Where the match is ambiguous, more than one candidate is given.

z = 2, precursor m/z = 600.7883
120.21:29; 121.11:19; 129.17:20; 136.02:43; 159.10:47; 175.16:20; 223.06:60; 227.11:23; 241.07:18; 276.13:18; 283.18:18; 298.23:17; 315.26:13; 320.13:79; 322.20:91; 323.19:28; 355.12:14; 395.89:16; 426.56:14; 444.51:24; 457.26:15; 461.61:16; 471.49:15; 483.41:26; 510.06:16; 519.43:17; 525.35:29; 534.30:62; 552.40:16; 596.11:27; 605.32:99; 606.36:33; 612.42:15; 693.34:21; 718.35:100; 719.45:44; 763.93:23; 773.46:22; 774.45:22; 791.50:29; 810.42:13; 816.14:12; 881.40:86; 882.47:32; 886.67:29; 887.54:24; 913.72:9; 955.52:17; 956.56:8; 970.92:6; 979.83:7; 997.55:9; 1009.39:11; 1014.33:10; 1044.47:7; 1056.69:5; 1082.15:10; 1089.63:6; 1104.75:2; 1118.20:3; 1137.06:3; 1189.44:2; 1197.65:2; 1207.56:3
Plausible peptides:
#1 DGFYLAPDFR (99%)
PTMs: none | Elemental formula: C57H77N13O16 | Calculated monoisotopic mass: 1199.5611 Da | Precursor error: +0.8 ppm | Explained intensity: 46% | Bond coverage: 6 of 9 | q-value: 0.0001 | Observed mass: 1199.562 Da | Residues the ladder does not order: D1-F3, P7-D8
Identified fragments:
ion	m/z
imm. F	120.21
imm. Y	136.02
y1	175.16
b3	320.13
y2	322.20
y4	534.30
y5	605.32
y5+i	606.36
y6	718.35
y6+i	719.45
y7	881.40
y7+i	882.47

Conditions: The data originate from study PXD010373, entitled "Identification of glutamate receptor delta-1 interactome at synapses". The sample comes from Mus musculus. The sample: strain: Swiss; material: brain synaptic membrane fraction; time: postnatal day 15; extract: immunoprecipitation, on-bead tryptic digest. Digestion: trypsin. Measured on Orbitrap Fusion Lumos (HCD). MS2 resolution: low (0.5 m/z tolerance).